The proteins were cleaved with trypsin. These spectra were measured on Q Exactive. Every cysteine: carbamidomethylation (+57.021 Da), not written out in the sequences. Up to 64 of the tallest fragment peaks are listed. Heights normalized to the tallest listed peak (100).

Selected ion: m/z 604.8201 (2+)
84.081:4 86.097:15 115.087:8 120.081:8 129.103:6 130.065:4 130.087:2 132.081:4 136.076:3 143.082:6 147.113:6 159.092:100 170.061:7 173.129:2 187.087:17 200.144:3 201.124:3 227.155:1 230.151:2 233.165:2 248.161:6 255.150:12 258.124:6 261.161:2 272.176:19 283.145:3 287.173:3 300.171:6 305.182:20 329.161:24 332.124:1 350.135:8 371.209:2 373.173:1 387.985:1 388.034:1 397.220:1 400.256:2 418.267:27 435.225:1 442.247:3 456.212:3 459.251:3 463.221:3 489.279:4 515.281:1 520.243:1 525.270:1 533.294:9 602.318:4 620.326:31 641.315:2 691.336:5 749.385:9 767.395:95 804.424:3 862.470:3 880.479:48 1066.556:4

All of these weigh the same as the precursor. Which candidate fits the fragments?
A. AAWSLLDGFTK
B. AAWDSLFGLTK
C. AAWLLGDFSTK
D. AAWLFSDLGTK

D, AAWLFSDLGTK. Matched ions (b and y): 7 for A, 7 for B, 8 for C and 12 for D.

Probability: 0.99
Explained peaks:
* 147.113 = y1
* 248.161 = y2
* 305.182 = y3
* 418.267 = y4
* 533.294 = y5
* 620.326 = y6
* 767.395 = y7
* 880.479 = y8
* 1066.556 = y9
* 143.082 = b2
* 329.161 = b3
* 442.247 = b4
* 129.103 = y1-H2O
* 130.087 = y1-NH3
* 230.151 = y2-H2O
* 287.173 = y3-H2O
* 400.256 = y4-H2O
* 515.281 = y5-H2O
* 602.318 = y6-H2O
* 749.385 = y7-H2O
* 862.470 = y8-H2O
* 525.270 = y9-NH3 2+
* 115.087 = a2
* 233.165 = int LF-CO
* 258.124 = int AW
* 261.161 = int LF
* 272.176 = int WL-CO
* 300.171 = int WL
* 332.124 = int FSD-H2O
* 350.135 = int FSD
* 371.209 = int AWL
* 373.173 = int SDLG
* 463.221 = int LFSD
* 84.081 = imm(K-NH3)
* 86.097 = imm(L/I)
* 120.081 = imm(F)
* 159.092 = imm(W)